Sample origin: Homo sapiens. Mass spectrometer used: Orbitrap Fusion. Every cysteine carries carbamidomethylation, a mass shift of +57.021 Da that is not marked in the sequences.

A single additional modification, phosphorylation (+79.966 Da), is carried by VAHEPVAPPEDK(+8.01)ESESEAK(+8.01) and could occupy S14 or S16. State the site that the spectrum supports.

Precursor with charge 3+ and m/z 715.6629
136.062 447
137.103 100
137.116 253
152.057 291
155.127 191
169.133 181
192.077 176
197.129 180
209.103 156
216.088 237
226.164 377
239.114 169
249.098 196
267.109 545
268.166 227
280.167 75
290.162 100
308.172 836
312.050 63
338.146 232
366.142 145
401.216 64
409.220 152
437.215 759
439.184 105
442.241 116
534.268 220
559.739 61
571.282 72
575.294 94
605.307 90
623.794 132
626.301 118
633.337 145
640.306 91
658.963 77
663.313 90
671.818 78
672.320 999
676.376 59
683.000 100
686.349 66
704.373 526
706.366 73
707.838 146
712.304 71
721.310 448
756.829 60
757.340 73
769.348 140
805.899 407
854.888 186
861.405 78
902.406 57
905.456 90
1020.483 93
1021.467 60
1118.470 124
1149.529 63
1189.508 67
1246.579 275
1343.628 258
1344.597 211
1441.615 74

The modified residue is S14: VAHEPVAPPEDK(+8.01)ES(+79.97)ESEAK(+8.01). The ion evidence from y4 at 442.241 and y5 at 571.282 matches a modified S14 and not a modification on S16.

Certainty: secure
What each peak is:
672.32: y12-H3PO4++
308.17: b3
437.22: b4
267.11: internal-HE
704.37: b7
721.31: y12++
805.90: y15-H3PO4++
226.16: y2
1246.58: y11-H3PO4
1343.63: y12-H3PO4
137.12: y1-H2O
338.15: internal-AHE
268.17: internal-PVA
534.27: b5
249.10: internal-HE-H2O
155.13: y1
854.89: y15++
169.13: internal-PV-CO
197.13: internal-PV
239.11: internal-HE-CO
209.10: internal-AH
409.22: a4
707.84: y13-H3PO4++
633.34: b6
769.35: y7-H3PO4
623.79: y11-H3PO4++
1118.47: y9
442.24: y4
439.18: internal-PPED
683.00: precursor-H3PO4+++
290.16: b3-H2O
575.29: internal-PPEDK(+8.01)
1020.48: y9-H3PO4
640.31: y6-H3PO4
905.46: y8-H3PO4
658.96: y17+++
1441.62: y12
757.34: y13++ iso1
571.28: y5
712.30: y12-H2O++
401.22: b8++
1149.53: y10-H3PO4
559.74: y9++
756.83: y13++
676.38: a7